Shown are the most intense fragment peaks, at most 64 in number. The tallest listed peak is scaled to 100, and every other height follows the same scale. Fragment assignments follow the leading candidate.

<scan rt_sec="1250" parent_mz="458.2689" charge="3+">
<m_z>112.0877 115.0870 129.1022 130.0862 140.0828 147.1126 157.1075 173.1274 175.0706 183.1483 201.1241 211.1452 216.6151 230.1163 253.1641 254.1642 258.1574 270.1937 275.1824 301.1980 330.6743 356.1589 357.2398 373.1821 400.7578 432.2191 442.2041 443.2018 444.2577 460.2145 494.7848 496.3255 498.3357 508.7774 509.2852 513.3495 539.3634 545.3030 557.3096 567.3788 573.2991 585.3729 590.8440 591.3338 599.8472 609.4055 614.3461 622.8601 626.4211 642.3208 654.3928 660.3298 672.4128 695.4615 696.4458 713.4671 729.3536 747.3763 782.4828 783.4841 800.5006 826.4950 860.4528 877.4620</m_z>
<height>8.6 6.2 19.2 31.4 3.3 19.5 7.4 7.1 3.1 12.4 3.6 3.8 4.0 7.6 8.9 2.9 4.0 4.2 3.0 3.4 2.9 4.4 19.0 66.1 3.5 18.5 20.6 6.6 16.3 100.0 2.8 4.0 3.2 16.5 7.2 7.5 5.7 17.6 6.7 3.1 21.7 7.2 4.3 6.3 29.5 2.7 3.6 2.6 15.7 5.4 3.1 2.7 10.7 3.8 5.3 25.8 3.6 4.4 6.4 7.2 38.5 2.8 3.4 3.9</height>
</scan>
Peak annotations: 460.2145 b4, 373.1821 b3, 800.5006 y7, 130.0862 y1-NH3, 599.8472 y11-H2O++, 713.4671 y6, 573.2991 b5, 442.2041 b4-H2O, 147.1126 y1, 129.1022 y1-H2O, 357.2398 y6++, 432.2191 a4, 545.3030 a5, 508.7774 b9++, 444.2577 int(SSLR), 183.1483 int(PI-CO), 112.0877 imm(R-NH3), 513.3495 y4, 783.4841 y7-NH3, 173.1274 int(SL-CO), 557.3096 b10++, 782.4828 y7-H2O, 642.3208 b6-H2O, 696.4458 y6-NH3, 356.1589 b3-NH3, 747.3763 b7, 270.1937 int(LR), 496.3255 y4-NH3, 258.1574 b2, 211.1452 int(PI), 695.4615 y6-H2O, 201.1241 int(SL), 729.3536 b7-H2O, 400.7578 y7++, 860.4528 b8, 175.0706 int(SS), 330.6743 b6++, 660.3298 b6, 609.4055 y5-NH3
Interpretation: RTDSLSSLRPIK
ID confidence: 0.99
PTMs: none; Error: +1.1 ppm; Bonds covered: 10 of 11; Taxon: Mus musculus; Measured neutral mass: 1371.785 Da; Residues whose order the peaks leave open: R1-T2

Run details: Species of origin: Mus musculus. Conditions of this sample: strain: C57BL/6J; material: retina; extract: global proteome (no glycan enrichment). Proteolysis was carried out with trypsin. MS/MS on LTQ Orbitrap Velos, fragmentation by HCD.